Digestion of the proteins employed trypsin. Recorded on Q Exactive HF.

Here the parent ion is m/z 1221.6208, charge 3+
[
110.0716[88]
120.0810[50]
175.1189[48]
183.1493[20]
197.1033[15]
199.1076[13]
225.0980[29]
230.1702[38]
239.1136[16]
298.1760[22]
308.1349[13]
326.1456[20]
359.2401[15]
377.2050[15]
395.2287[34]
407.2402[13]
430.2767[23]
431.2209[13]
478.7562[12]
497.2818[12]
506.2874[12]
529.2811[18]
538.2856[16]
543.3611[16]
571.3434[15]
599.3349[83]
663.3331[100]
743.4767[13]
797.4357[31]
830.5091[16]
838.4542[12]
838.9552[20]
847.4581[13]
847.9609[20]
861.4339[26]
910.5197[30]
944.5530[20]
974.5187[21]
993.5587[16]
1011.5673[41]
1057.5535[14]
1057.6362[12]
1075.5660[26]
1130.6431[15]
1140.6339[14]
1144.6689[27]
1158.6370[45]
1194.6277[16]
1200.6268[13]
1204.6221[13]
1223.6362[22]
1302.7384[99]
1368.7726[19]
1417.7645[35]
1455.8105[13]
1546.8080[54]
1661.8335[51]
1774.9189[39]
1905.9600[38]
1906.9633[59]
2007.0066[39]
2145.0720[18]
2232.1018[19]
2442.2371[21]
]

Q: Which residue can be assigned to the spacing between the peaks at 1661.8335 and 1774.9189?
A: They sit 113.0854 apart, and that matches leucine or isoleucine (L/I) (residue mass 113.0841).

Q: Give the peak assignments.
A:
175.12,y1 +R
359.24,y3 +AL
430.28,y4 +A
543.36,y5 +L
743.48,y7 +SI
830.51,y8 +S
944.55,y9 +N
1057.64,y10 +L
1144.67,y11 +S
1302.74,y13 +GT
1417.76,y14 +D
1546.81,y15 +E
1661.83,y16 +D
1774.92,y17 +L
1905.96,y18 +M
2007.01,y19 +T
377.21,b1 +[TMT6plex]-M[Oxidation]
663.33,b4 +TGQ
861.43,b6 +PT
974.52,b7 +I
1075.57,b8 +T
599.33,b4-CH4SO
797.44,b6-CH4SO
910.52,b7-CH4SO
1011.57,b8-CH4SO
1057.55,b8-H2O
1158.64,b9-CH4SO
1204.62,b9-H2O
1368.77,b11-CH4SO
1455.81,b12-CH4SO
197.10,int SH-CO
199.11,int PT
225.10,int SH
239.11,int HT
298.18,int PIS
308.13,int SHT-H2O
326.15,int SHT
110.07,imm H
120.08,imm F
230.17,cleaved tag
1906.96,y18 M+1

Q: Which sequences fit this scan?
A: [TMT6plex]-M[Oxidation]TGQPTITFPISHTMLDEDGTSLNSSILAALR, 99%